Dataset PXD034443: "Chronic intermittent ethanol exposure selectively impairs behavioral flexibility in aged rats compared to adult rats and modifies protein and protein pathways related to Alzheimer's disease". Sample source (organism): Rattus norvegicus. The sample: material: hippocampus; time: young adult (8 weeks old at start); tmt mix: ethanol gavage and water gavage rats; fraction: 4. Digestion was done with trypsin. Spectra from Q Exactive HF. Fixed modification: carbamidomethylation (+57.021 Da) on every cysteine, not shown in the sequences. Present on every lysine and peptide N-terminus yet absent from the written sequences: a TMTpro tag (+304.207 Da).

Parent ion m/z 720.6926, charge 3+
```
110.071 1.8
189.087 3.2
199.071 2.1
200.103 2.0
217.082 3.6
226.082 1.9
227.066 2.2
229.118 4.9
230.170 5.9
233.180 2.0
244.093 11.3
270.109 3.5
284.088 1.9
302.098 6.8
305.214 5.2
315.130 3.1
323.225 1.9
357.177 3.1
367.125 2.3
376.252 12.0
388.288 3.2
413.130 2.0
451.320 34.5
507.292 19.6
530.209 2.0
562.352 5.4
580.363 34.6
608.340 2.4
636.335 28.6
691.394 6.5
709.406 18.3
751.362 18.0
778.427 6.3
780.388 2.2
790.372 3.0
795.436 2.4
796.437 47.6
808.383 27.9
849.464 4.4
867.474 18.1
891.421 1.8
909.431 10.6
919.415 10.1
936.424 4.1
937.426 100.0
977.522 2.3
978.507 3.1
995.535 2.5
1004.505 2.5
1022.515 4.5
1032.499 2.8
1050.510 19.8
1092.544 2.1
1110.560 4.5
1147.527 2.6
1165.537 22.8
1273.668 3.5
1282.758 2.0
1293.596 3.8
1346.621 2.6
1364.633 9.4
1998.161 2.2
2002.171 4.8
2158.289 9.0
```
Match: AMEN[Deamidated]GEIDQASEEK - almost certain
Modifications: deamidation on N4 | Molecular formula: C77[13C]14H148N18[15N]4O35S | Error: +0.5 ppm | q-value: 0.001 | Protein: Oxysterol-binding protein-related protein 1 (Osbpl1a, Q8K4M9) | Order not shown by the fragments: none
Fragment ions: 189.09 is internal SE-CO, 199.07 is internal SE-H2O, 200.10 is internal QA, 217.08 is internal SE, 229.12 is internal ID, 244.09 is internal DQ, 284.09 is internal EN[Deamidated]G-H2O, 302.10 is internal EN[Deamidated]G, 305.21 is cleaved tag, 315.13 is internal DQA, 357.18 is internal IDQ, 376.25 is b1, 451.32 is y1, 507.29 is b2, 562.35 is y2-H2O, 580.36 is y2, 608.34 is a3, 636.34 is b3, 691.39 is y3-H2O, 709.41 is y3, 751.36 is b4, 778.43 is y4-H2O, 780.39 is a5, 790.37 is b5-H2O, 796.44 is y4, 808.38 is b5, 849.46 is y5-H2O, 867.47 is y5, 909.43 is a6, 919.42 is b6-H2O, 937.43 is b6, 977.52 is y6-H2O, 978.51 is y6-NH3, 995.54 is y6, 1022.52 is a7, 1032.50 is b7-H2O, 1050.51 is b7, 1092.54 is y7-H2O, 1110.56 is y7, 1147.53 is b8-H2O, 1165.54 is b8, 1293.60 is b9, 1346.62 is b10-H2O, 1364.63 is b10